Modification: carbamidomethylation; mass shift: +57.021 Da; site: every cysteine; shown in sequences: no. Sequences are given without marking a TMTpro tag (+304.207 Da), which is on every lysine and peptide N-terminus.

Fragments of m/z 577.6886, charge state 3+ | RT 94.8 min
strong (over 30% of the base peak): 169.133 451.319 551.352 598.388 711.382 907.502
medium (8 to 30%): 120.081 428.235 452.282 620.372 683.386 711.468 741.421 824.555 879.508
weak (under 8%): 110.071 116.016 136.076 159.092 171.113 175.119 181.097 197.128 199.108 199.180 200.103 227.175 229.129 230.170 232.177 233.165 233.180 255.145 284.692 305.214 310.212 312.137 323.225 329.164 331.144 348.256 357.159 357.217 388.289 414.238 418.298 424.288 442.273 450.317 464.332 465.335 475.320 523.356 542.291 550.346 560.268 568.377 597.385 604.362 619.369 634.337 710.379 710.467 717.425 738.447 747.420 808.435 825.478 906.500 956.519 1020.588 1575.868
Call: FVCPVILFK
How sure: secure
Modified residues: only the fixed ones
Chemical formula: C72[13C]14H137N13[15N]4O17S
Monoisotopic mass: 1730.0450 Da
Cleavages seen: 8 of 8
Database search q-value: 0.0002
Taxon: Rattus norvegicus
Precursor neutral mass: 1730.044 Da
Order not fixed by the main ion series: none
Identified fragments: Imm-F at 120.081 | internal PV-CO at 169.133 | internal PV at 197.128 | internal IL-CO at 199.180 | internal IL at 227.175 | whole tag at 305.214 | internal PVI at 310.212 | internal VCP at 357.159 | a(1)+ at 424.288 | y(1)+ at 451.319 | b(1)+ at 452.282 | a(2)+ at 523.356 | b(2)+ at 551.352 | y(2)+ at 598.388 | a(3)+ at 683.386 | b(3)+ at 711.382 | y(3)+ at 711.468 | b(4)+ at 808.435 | y(4)+ at 824.555 | a(5)+ at 879.508 | b(5)+ at 907.502 | b(6)+ at 1020.588

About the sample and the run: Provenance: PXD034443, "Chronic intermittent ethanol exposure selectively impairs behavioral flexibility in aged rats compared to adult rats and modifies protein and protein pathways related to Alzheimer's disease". The material is from Rattus norvegicus. Experimental condition: material: hippocampus; time: aged (70 weeks old at start); tmt mix: ethanol gavage and water gavage rats; fraction: 17. Digestion protease: trypsin. MS instrument: Q Exactive HF.